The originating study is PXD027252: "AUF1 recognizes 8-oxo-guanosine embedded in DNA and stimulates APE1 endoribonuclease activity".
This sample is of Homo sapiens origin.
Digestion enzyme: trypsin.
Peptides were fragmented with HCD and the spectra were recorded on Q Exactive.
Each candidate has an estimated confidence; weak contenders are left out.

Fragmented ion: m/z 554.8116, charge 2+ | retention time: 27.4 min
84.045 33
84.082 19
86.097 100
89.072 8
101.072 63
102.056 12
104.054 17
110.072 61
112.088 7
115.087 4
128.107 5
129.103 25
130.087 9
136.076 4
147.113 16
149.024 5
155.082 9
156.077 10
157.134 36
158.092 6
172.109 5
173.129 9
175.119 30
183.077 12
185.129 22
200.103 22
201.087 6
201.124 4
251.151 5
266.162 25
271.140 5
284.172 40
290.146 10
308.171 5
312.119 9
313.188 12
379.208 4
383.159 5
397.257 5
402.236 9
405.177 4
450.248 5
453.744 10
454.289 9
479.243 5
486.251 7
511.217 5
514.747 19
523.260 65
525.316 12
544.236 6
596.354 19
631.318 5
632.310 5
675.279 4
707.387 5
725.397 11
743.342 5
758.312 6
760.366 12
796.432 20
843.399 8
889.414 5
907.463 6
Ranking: {"LAQAEAAGLHK": "secure"}
PTMs: none; Formula: C48H81N15O15; Precursor mass error: +4.5 ppm; Intensity explained: 65%; From protein: DNA topoisomerase 2-beta (TOP2B, Q02880); Species: Homo sapiens; Order not fixed by the main ion series: L1-A2, A7-G8
Fragment assignments:
Imm-L/I	86.097
Imm-Q	101.072
Imm-H	110.072
y2+	284.172
a2+	157.134
Imm-E-H2O	84.045
y2-H2O+	266.162
y1-H2O+	129.103
internal AQ	200.103
b2+	185.129
y8+	796.432
Imm-K-NH3	84.082
y6+	596.354
y1+	147.113
internal AE-H2O	183.077
b3+	313.188
y5+	525.316
Imm-E	102.056
y7+	725.397
y9-H2O++	453.744
y1-NH3+	130.087
y9-NH3+	907.463
internal AE	201.087
internal AQ-CO	172.109
internal GLH	308.171
y7-H2O+	707.387
internal LH	251.151
internal AQA	271.140
y3+	397.257
internal AGLH	379.208